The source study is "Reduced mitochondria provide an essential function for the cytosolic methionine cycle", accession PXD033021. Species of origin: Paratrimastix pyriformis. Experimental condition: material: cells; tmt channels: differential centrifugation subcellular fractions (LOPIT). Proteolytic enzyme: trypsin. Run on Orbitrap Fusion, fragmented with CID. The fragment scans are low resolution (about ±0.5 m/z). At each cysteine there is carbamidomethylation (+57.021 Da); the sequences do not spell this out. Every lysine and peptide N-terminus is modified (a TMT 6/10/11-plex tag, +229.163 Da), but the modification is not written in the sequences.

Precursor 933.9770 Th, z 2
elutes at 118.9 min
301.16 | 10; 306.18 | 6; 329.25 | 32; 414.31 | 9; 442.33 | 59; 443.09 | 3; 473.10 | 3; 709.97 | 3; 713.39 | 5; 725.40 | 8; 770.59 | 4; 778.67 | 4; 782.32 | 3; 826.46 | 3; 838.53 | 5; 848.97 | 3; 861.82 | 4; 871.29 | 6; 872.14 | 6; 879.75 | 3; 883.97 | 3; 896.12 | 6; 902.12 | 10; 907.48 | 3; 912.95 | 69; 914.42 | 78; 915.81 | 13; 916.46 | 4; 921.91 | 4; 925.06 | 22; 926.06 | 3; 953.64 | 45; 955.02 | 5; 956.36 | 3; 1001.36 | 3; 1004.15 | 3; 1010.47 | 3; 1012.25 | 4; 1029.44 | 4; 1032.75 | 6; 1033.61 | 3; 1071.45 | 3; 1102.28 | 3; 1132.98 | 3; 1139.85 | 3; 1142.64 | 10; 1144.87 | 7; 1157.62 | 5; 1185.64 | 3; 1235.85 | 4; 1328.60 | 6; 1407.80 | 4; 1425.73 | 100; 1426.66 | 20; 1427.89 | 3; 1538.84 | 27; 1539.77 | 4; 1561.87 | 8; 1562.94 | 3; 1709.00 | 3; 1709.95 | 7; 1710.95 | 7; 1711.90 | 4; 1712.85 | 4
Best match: VIPGELDGFSSTEMR
Match confidence: 99%
Could also be: none
Modified residues: only the fixed ones; Monoisotopic mass: 1865.9396 Da; Error: -0.1 ppm; Matched intensity: 66%; Backbone bonds with an ion: 9 of 14; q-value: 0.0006
Peaks accounted for:
ion	m/z
y2 +MR	306.18
y8	914.42
y9 +D	1029.44
y10 +L	1142.64
y12 +GE	1328.60
y13 +P	1425.73
y13²⁺	713.39
y14 +I	1538.84
b1 +V	329.25
b2 +I	442.33
b5 +PGE	725.40
b6 +L	838.53
b7 +D	953.64
b8 +G	1010.47
b9 +F	1157.62
b13	1561.87
a1	301.16
a2	414.31
parent-H2O²⁺	925.06
y13 M+1	1426.66
y14 M+1	1539.77
b13 M+1	1562.94